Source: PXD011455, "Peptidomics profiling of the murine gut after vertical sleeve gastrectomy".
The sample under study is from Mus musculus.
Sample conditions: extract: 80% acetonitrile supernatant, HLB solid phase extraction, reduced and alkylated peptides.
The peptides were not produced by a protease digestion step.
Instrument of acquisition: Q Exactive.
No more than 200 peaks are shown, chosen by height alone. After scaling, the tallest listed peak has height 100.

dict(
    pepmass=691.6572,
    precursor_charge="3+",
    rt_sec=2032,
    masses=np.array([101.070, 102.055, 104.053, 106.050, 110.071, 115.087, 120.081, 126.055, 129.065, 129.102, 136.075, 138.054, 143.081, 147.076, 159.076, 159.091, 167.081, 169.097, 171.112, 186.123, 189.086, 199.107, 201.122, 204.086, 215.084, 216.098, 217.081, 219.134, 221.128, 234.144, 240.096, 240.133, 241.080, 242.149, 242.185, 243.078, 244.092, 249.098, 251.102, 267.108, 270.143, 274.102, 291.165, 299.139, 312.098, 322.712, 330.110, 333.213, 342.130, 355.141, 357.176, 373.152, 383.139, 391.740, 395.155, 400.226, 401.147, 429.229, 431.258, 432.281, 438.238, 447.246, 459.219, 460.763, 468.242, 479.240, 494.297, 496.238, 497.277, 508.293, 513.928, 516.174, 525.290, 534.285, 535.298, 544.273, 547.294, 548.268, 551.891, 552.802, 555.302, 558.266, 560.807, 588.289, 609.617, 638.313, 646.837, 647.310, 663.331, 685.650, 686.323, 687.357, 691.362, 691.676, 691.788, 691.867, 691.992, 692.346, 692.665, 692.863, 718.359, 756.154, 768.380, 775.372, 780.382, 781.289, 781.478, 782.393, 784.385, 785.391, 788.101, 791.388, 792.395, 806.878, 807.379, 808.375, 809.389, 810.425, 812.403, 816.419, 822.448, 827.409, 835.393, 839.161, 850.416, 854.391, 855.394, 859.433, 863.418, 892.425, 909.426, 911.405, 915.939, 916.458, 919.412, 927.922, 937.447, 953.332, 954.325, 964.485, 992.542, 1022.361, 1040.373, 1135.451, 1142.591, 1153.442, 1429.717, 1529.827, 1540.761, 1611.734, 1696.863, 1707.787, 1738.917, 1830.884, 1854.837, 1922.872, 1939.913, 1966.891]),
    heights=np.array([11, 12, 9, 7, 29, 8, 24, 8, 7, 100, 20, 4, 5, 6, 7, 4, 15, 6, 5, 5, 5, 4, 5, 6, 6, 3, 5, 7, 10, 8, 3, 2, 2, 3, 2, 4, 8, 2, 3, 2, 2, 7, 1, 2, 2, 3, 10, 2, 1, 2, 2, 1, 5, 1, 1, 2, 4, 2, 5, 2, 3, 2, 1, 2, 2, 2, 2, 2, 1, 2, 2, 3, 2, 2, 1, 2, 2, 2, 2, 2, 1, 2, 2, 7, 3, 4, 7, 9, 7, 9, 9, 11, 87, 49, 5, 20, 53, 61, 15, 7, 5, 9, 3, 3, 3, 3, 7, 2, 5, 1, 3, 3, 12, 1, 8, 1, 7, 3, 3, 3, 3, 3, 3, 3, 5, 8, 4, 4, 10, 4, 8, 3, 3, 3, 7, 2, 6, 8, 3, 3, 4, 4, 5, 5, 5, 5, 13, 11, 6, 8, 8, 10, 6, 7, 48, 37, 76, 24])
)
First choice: (-17.03)-QMSADQHGDSLKTTKNEIS
Reliability: 99%
Modifications: cyclisation to pyroglutamate on the N-terminus
Chemical formula: C84H137N25O34S
Precursor mass error: +0.8 ppm
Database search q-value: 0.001
Observed mass: 2071.950 Da
Peak assignments:
mz,ion
101.07,imm. Q
102.06,imm. E
104.05,imm. M
106.05,y1
110.07,imm. H
201.12,y2-H2O
215.08,a2
219.13,y2
243.08,b2
274.10,int(SAD)
312.10,b3-H2O
330.11,b3
357.18,int(NEI)
373.15,a4
383.14,b4-H2O
401.15,b4
508.29,y9-H2O^2
516.17,b5
560.81,y10^2
638.31,y12-NH3^2
646.84,y12^2
685.65,parent-H2O^3
775.37,y7-NH3
781.29,b7
792.40,y7
854.39,b16-H2O^2
863.42,y16-H2O^2
915.94,y17^2
919.41,b17-NH3^2
927.92,b17^2
953.33,b9
1022.36,b10-H2O
1040.37,b10
1135.45,b11-H2O
1153.44,b11
1429.72,y13
1540.76,y14-NH3
1611.73,b15
1707.79,b16-H2O
1830.88,y17
1854.84,b17